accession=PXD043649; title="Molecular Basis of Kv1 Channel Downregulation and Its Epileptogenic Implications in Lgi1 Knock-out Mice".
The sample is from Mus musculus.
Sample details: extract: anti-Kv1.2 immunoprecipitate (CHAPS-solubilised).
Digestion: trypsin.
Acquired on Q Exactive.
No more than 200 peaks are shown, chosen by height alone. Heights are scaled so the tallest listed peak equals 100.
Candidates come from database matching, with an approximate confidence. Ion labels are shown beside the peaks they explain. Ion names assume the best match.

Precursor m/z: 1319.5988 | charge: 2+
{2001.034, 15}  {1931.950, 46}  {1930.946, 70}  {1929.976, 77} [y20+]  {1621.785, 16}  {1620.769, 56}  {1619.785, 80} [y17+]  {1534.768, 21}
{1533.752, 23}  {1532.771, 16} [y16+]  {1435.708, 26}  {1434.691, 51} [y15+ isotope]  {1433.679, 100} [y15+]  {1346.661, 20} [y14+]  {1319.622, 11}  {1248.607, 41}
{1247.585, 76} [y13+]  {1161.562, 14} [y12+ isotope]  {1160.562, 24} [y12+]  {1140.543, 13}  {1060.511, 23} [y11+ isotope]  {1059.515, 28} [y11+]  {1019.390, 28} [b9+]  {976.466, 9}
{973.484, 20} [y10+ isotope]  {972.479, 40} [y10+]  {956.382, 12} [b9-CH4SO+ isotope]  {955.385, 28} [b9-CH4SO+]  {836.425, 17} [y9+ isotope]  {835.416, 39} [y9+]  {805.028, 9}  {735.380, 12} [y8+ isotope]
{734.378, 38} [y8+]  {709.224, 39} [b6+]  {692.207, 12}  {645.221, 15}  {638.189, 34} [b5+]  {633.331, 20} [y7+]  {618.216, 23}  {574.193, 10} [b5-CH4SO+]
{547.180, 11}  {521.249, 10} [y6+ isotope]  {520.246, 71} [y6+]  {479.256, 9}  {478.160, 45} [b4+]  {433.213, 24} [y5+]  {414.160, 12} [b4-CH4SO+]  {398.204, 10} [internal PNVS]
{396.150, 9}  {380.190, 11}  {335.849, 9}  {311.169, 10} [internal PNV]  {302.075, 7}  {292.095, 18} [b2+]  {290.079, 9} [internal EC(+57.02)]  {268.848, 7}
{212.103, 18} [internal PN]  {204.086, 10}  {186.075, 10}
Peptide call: (+57.02)-M(+15.99)SGEC(+57.02)APNVSVSVSTSHTTISGGGSR
Confidence: weak
Other contenders: M(+15.99)SGE(+57.02)C(+57.02)APNVSVSVSTSHTTISGGGSR [very weak]